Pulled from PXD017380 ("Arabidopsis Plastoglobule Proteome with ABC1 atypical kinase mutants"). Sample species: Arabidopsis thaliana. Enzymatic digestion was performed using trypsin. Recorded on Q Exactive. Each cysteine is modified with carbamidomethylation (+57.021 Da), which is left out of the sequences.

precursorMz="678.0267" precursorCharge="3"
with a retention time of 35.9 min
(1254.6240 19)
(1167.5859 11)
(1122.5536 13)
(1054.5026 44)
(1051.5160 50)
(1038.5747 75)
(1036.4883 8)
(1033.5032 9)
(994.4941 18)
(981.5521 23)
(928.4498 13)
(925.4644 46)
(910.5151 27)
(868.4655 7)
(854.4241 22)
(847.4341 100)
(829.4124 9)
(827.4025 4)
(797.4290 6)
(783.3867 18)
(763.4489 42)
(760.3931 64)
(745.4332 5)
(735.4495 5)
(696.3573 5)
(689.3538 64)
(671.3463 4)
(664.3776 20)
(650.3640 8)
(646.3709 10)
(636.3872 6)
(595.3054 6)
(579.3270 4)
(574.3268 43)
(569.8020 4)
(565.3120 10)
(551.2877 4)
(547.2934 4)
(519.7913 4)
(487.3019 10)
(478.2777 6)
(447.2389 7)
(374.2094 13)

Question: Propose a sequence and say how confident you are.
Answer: IGAVHSVVFAGFSADSLAQR
Assignment confidence: 99%

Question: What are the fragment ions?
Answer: y4 at 487.3019 | y5 at 574.3268 | y6 at 689.3538 | y7 at 760.3931 | y8 at 847.4341 | y9 at 994.4941 | y10 at 1051.5160 | y11 at 1122.5536 | b5 at 478.2777 | b6 at 565.3120 | b7 at 664.3776 | b8 at 763.4489 | b9 at 910.5151 | b10 at 981.5521 | b11 at 1038.5747 | b11++ at 519.7913 | y6-H2O at 671.3463 | y8-H2O at 829.4124 | y10-H2O at 1033.5032 | b6-H2O at 547.2934 | b7-H2O at 646.3709 | b8-H2O at 745.4332 | a7 at 636.3872 | a8 at 735.4495